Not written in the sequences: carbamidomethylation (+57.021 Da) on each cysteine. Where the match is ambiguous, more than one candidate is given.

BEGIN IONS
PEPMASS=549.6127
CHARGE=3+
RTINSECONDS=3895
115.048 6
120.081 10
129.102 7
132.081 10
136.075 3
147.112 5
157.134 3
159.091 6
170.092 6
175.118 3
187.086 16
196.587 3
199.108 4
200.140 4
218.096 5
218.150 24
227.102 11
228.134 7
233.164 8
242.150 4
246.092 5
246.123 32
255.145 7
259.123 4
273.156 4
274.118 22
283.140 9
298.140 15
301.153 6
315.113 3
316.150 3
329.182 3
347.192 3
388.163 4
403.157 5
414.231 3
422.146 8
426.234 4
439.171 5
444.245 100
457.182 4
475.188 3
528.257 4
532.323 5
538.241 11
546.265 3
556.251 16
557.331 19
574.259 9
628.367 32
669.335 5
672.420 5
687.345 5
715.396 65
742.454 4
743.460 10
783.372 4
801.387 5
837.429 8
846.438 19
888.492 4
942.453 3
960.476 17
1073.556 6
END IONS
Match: SWGGSVINMSALPEAK
Match confidence: almost certain
Runners-up: none close
Modifications: none | Calculated monoisotopic mass: 1645.8134 Da | Explained intensity: 73% | Bond coverage: 13 of 15 | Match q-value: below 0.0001 | Measured neutral mass: 1645.816 Da | Residues whose order the peaks leave open: S1-W2
Peak assignments: y1-H2O+ (129.10); y1+ (147.11); Imm-W (159.09); int PE-CO (199.11); y2-H2O+ (200.14); int NM-CO (218.10); y2+ (218.15); int PE (227.10); int IN (228.13); int NM (246.09); a2+ (246.12); b2+ (274.12); int PEA (298.14); y3-H2O+ (329.18); y3+ (347.19); b4+ (388.16); int SVIN (414.23); y4-H2O+ (426.23); y4+ (444.25); b5-H2O+ (457.18); b5+ (475.19); a6+ (546.27); b6-H2O+ (556.25); y5+ (557.33); b6+ (574.26); y6+ (628.37); b7-H2O+ (669.34); b7+ (687.35); y7+ (715.40); b8-H2O+ (783.37); b8+ (801.39); y8+ (846.44); y9+ (960.48); y10+ (1073.56)

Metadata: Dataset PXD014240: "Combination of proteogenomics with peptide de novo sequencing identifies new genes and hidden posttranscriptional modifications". Species: Sordaria macrospora. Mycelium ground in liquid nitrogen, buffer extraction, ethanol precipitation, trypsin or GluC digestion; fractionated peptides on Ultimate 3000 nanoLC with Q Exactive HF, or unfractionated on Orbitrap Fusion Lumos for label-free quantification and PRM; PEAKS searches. Sample details: strain: R19027 (wild type); genotype: wild type; genome: PRJNA391581; material: mycelium; time: 7 days; medium: BMM liquid medium; method: trypsin digestion, pH 8. The proteins underwent trypsin digestion.